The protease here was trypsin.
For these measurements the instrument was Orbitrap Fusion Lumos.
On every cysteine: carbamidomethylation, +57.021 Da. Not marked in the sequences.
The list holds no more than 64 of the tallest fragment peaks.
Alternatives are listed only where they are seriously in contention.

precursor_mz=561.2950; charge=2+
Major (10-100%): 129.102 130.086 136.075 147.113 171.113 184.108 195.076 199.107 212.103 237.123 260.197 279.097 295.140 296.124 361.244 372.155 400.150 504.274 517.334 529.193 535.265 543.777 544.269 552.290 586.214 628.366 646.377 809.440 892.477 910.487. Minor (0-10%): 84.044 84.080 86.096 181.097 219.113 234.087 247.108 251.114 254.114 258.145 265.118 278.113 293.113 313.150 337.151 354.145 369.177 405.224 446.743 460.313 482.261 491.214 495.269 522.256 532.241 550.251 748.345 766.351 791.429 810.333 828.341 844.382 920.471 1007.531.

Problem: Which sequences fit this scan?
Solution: NPTYEGVTLK
Conf.: almost certain, 99%
Alternative assignments: none found

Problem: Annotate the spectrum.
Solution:
809.440: y7
517.334: y5
646.377: y6
504.274: y9²⁺
910.487: y8
361.244: y3
212.103: b2
147.113: y1
195.076: b2-NH3
260.197: y2
628.366: y6-H2O
184.108: a2
237.123: int TY-CO
129.102: y1-H2O
199.107: int PT
296.124: b3-NH3
295.140: b3-H2O
171.113: int PT-CO
892.477: y8-H2O
130.086: y1-NH3
136.075: imm. Y
552.290: precursor-H2O²⁺
313.150: b3
1007.531: y9
86.096: imm. L/I
460.313: y4
258.145: int GVT
247.108: int TY-H2O
791.429: y7-H2O
265.118: int TY
495.269: y9-H2O²⁺
181.097: int PT-H2O
84.044: imm. E-H2O
446.743: y8-H2O²⁺
405.224: y7²⁺
844.382: b8-H2O
491.214: int PTYE
293.113: int YE
84.080: imm. K-NH3

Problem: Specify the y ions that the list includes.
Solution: y1, y2, y3, y4, y5, y6, y7, y8 and y9.